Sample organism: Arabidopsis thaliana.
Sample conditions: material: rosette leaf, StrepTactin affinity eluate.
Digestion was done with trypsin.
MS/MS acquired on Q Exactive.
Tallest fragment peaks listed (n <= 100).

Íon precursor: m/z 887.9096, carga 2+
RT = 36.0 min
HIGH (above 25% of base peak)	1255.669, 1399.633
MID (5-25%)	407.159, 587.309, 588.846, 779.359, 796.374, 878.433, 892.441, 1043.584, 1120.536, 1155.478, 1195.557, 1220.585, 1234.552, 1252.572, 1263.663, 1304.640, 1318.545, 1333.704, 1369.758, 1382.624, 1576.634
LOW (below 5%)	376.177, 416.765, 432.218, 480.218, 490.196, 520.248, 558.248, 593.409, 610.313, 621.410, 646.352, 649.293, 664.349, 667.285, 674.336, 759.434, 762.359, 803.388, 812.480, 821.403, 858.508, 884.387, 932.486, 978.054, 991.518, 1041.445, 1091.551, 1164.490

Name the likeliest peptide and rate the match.
1) SKELESFASESGFLDE [0.99]

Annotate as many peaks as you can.
y3+ = 376.18, b5+ = 587.31, y6-H2O+ = 649.29, y6+ = 667.29, b6+ = 674.34, b7-H2O+ = 803.39, b7+ = 821.40, b8+ = 892.44, b11+ = 1195.56, b12-H2O+ = 1234.55, b12+ = 1252.57, b13-NH3+ = 1382.62, b13+ = 1399.63
Likely interfering peptide: NYELPDGQVITIGAER [z=2] - b3+ = 407.16, y4+ = 432.22, y6+ = 646.35, y7+ = 759.43, y8+ = 858.51, y10+ = 1043.58, y12+ = 1255.67